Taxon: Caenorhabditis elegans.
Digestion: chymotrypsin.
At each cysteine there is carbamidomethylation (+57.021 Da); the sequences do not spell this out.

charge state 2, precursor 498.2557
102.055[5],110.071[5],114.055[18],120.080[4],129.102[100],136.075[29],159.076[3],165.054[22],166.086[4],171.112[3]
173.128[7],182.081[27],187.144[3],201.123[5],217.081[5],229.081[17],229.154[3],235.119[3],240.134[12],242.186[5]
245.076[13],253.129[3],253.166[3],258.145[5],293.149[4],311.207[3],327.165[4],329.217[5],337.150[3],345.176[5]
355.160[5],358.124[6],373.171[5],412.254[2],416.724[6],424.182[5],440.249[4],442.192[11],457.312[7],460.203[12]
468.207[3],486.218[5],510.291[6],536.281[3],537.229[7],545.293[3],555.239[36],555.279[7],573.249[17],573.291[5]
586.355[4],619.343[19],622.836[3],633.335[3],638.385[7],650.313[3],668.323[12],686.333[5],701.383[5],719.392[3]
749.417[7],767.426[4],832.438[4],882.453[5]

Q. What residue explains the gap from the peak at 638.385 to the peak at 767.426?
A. Spacing 129.041 -> glutamate (E), residue mass 129.043.

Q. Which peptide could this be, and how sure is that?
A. [+42.0106]-ADEKSIKY, near certain

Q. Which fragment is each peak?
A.
555.239 b5-H2O
136.075 imm. Y
182.081 y1
114.055 b1
573.249 b5
229.081 b2
460.203 internal DEKS
668.323 b6-H2O
638.385 y5
749.417 y6-H2O
457.312 internal KSIK
510.291 y4
358.124 b3
355.160 internal DEK-H2O
486.218 b4
329.217 internal KSI
373.171 internal DEK
882.453 y7
102.055 imm. E
345.176 internal EKS
686.333 b6
767.426 y6
327.165 internal EKS-H2O
293.149 y2-NH3
468.207 b4-H2O
311.207 internal KSI-H2O

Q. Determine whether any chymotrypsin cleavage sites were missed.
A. No.